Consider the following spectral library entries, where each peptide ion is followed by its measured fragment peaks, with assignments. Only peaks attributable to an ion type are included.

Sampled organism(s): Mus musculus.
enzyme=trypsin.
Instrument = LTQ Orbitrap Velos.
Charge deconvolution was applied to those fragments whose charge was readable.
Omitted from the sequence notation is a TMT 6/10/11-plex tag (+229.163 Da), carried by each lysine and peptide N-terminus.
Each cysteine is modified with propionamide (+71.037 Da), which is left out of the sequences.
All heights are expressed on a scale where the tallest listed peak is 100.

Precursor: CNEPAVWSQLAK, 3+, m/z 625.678
```text
(159.092 88) [immonium W]
(230.169 27) [tag ion]
(376.278 40) [y1]
(447.316 94) [y2]
(560.398 60) [y3]
(647.305 50) [b3]
(688.455 21) [y4]
(775.489 40) [y5]
(815.396 85) [b5]
(914.464 100) [b6]
```
Estimated probability: 0.99

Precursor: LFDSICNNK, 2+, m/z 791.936
```text
(120.081 3) [immonium F]
(230.172 100) [tag ion]
(315.262 19) [a1]
(343.257 30) [b1]
(376.276 15) [y1]
(462.327 4) [a2]
(490.324 19) [b2]
(604.362 12) [y3]
(605.354 49) [b3]
(692.387 16) [b4]
(760.401 12) [y4-H2O]
(761.384 11) [y4-NH3]
(778.414 18) [y4]
(783.430 12) [precursor-NH3^2]
(805.473 9) [b5]
(891.496 6) [y5]
(978.529 20) [y6]
(979.520 14) [b6]
(1093.553 11) [b7]
(1207.614 4) [b8]
(1240.626 26) [y8]
(1582.880 93) [precursor]
```
Estimated probability: 0.99

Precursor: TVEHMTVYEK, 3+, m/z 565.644
```text
(104.054 15) [immonium M]
(110.072 47) [immonium H]
(230.171 7) [tag ion]
(331.217 4) [b1]
(334.700 6) [y3^2]
(376.278 35) [y1]
(491.276 11) [y6-H2O^2]
(500.276 4) [y6^2]
(505.320 34) [y2]
(514.279 8) [b7^2]
(559.333 56) [b3]
(660.328 3) [b9^2]
(668.386 100) [y3]
(696.393 94) [b4]
(767.454 43) [y4]
(827.435 17) [b5]
(868.504 57) [y5]
(910.471 36) [b6-H2O]
(928.482 36) [b6]
(999.536 8) [y6]
```
Estimated probability: 0.99

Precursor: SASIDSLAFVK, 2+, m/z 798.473
```text
(120.081 12) [immonium F]
(230.171 100) [tag ion]
(289.208 12) [a1]
(317.203 24) [b1]
(360.245 15) [a2]
(376.276 60) [y1]
(387.187 4) [ASID internal]
(388.239 22) [b2]
(447.277 8) [a3]
(475.272 40) [b3]
(475.345 30) [y2]
(560.360 11) [a4]
(588.358 12) [b4]
(622.414 31) [y3]
(693.453 31) [y4]
(703.384 69) [b5]
(762.416 4) [a6]
(772.405 9) [b6-H2O]
(790.417 41) [b6]
(806.539 8) [y5]
(875.506 16) [a7]
(885.496 7) [b7-H2O]
(893.568 28) [y6]
(903.501 36) [b7]
(946.539 4) [a8]
(974.537 53) [b8]
(1008.596 18) [y7]
(1208.708 10) [y9]
(1220.675 9) [b10]
(1595.945 67) [precursor]
```
Estimated probability: 0.99

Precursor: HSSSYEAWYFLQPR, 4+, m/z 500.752
```text
(110.072 23) [immonium H]
(120.081 83) [immonium F]
(136.076 100) [immonium Y]
(159.092 45) [immonium W]
(230.171 28) [tag ion]
(255.146 10) [y2-NH3]
(261.158 6) [FL internal]
(272.172 14) [y2]
(400.230 22) [y3]
(513.315 43) [y4]
(660.383 59) [y5]
(823.451 8) [y6]
(920.433 10) [b6]
(991.472 39) [b7]
(1149.556 18) [a8]
(1177.547 36) [b8]
(1340.612 31) [b9]
```
Estimated probability: 0.99